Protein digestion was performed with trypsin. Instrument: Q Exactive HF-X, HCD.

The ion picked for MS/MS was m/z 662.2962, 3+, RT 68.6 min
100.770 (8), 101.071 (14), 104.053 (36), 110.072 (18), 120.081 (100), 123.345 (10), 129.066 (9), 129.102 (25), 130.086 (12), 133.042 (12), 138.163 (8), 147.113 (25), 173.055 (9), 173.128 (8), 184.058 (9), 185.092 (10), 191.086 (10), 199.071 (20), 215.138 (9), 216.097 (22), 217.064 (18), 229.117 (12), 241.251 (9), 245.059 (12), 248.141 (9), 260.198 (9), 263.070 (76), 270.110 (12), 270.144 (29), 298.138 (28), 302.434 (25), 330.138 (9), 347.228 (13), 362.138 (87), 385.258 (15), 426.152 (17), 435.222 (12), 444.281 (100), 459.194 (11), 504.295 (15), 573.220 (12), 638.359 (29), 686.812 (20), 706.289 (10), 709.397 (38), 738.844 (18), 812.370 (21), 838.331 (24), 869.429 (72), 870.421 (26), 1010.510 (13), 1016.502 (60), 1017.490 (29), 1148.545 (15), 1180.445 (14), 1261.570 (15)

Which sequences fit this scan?
M(+15.99)DVFSQNMFC(+57.02)AGHPSLK
Probability: 99%

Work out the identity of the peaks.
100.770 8 ?
101.071 14 immonium Q
104.053 36 immonium M
110.072 18 immonium H
120.081 100 immonium F
123.345 10 ?
129.066 9 internal AG
129.102 25 y1-H2O
130.086 12 y1-NH3
133.042 12 immonium C(cam)
138.163 8 ?
147.113 25 y1
173.055 9 ?
173.128 8 ?
184.058 9 ?
185.092 10 internal PS
191.086 10 ?
199.071 20 b2-CH4SO
215.138 9 ?
216.097 22 internal SQ
217.064 18 ?
229.117 12 ?
241.251 9 ?
245.059 12 b2-H2O
248.141 9 ?
260.198 9 y2
263.070 76 b2
270.110 12 ?
270.144 29 ?
298.138 28 b3-CH4SO
302.434 25 ?
330.138 9 internal SQN
347.228 13 y3
362.138 87 b3
385.258 15 ?
426.152 17 internal C(+57.02)AGH
435.222 12 y8^2+
444.281 100 y4
459.194 11 ?
504.295 15 ?
573.220 12 ?
638.359 29 y6
686.812 20 y12-NH3^2+
706.289 10 b6-H2O
709.397 38 y7
738.844 18 y13^2+
812.370 21 y14^2+
838.331 24 b7
869.429 72 y8
870.421 26 ?
1010.510 13 ?
1016.502 60 y9
1017.490 29 ?
1148.545 15 ?
1180.445 14 ?
1261.570 15 y11

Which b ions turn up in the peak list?
b2, b3 and b7.

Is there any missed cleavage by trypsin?
It has none.

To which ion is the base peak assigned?
That peak, m/z 444.281, is y4: the last 4 residues (PSLK), charge 1+.